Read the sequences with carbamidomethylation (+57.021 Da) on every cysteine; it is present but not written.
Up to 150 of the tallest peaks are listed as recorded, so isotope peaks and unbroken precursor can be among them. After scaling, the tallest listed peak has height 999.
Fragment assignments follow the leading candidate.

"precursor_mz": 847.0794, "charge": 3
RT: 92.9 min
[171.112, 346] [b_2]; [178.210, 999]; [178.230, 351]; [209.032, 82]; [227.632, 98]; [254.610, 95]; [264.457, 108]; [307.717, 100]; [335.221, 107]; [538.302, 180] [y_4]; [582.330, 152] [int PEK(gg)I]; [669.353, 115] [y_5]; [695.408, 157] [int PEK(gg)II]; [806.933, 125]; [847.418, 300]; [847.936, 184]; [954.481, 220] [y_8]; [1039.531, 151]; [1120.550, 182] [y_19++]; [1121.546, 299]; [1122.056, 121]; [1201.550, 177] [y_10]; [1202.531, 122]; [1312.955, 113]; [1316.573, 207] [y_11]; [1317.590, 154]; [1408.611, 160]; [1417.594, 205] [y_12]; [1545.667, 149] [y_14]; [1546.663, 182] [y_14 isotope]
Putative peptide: GLEPEK(gg)IIGATDSCGDLMFLMK [0.90]
Modifications: a diglycine remnant of ubiquitin on K6
Mass error: -0.2 ppm
Bond coverage: 9 of 21
From protein: Chromobox protein homolog 5 (CBX5, P45973)
Protein positions: 120-141
Organism: Homo sapiens

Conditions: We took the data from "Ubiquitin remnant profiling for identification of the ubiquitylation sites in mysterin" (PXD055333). This one is from Homo sapiens. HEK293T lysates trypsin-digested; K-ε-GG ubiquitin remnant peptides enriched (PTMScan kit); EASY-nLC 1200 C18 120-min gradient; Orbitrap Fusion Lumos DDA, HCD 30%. Sample conditions: strain: HEK293T; material: cells; extract: K-ε-GG ubiquitin remnant peptide enrichment. The enzyme used for digestion was trypsin. Measured on Orbitrap Fusion Lumos (HCD).